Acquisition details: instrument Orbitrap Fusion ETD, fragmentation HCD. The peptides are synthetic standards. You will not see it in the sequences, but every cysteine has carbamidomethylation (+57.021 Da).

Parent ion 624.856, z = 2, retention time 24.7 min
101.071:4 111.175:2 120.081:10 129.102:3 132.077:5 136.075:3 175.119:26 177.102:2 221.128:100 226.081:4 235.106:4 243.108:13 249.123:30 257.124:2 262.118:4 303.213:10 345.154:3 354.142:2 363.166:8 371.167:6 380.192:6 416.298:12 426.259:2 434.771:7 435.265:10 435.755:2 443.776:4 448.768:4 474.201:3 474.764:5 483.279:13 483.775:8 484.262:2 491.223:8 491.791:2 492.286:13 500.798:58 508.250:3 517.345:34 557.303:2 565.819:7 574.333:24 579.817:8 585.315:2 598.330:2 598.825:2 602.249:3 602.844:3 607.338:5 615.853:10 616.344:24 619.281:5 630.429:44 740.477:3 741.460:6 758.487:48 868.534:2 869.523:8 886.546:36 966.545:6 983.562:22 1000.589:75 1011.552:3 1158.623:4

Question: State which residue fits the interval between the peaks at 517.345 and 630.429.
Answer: The gap is 113.084, which matches leucine or isoleucine (L/I), residue mass 113.084.

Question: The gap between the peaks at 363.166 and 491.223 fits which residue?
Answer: The match is glutamine (Q): gap 128.057, residue mass 128.059.

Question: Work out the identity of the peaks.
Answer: a2 221.128 | y8 1000.589 | y8++ 500.798 | y6 758.487 | y5 630.429 | y7 886.546 | y4 517.345 | b2 249.123 | y1 175.119 | parent-NH3++ 616.344 | y9++ 574.333 | y8-NH3 983.562 | y8-NH3++ 492.286 | internal NQ 243.108 | y3 416.298 | immonium F 120.081 | y2 303.213 | y7-NH3++ 435.265 | parent-H2O++ 615.853 | y7-NH3 869.523 | b3 363.166 | b4 491.223 | y9-NH3++ 565.819 | y7-H2O++ 434.771 | internal NQQ 371.167 | y6-NH3 741.460 | b5 619.281 | internal FN 262.118 | immonium Q 101.071 | y7++ 443.776 | y6-H2O 740.477 | b3-H2O 345.154 | b4-NH3 474.201 | internal QQ 257.124 | y7-H2O 868.534 | y8-H2O++ 491.791

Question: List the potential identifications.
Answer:
#1 TFNQQLTLKR - 0.99

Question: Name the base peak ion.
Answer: Peak m/z 221.128 -> a2: the first 2 residues (TF), charge 1+, minus CO.

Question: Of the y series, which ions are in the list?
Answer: y1, y2, y3, y4, y5, y6, y7, y8 and y9.

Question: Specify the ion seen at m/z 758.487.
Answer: Assignment for m/z 758.487: y6, i.e. the last 6 residues (QLTLKR), charge 1+.